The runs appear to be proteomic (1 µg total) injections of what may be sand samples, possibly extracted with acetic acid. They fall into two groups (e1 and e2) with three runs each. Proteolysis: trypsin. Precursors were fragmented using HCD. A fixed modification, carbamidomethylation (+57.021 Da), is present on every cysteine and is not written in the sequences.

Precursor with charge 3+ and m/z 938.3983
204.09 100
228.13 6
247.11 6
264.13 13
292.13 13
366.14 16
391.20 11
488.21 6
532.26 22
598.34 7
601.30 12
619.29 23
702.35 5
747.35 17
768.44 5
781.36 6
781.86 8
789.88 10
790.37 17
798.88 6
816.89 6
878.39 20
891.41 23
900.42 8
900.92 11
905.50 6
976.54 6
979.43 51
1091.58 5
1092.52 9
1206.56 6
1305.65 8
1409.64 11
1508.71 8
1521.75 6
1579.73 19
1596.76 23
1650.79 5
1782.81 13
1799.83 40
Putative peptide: QYVN[+1216.4229]ITMQSPMER
Reliability: 90%
Modifications: an N-glycan of composition HexNAc2Hex5 on N4; Error: +2.3 ppm; Bonds covered: 8 of 12; Measured neutral mass: 2812.173 Da
Annotated peaks: [(532.26, "y4"), (619.29, "y5"), (747.35, "y6"), (878.39, "y7"), (979.43, "y8"), (1092.52, "y9"), (1206.56, "y10"), (292.13, "b2"), (391.20, "b3"), (488.21, "b4-NH3"), (601.30, "b5-NH3"), (702.35, "b6-NH3"), (264.13, "a2"), (204.09, "HexNAc oxonium"), (366.14, "HexHexNAc oxonium"), (798.88, "Y0++"), (900.42, "Y1++"), (1596.76, "Y0"), (1799.83, "Y1"), (228.13, "int. NI"), (900.92, "Y1++ isotope")]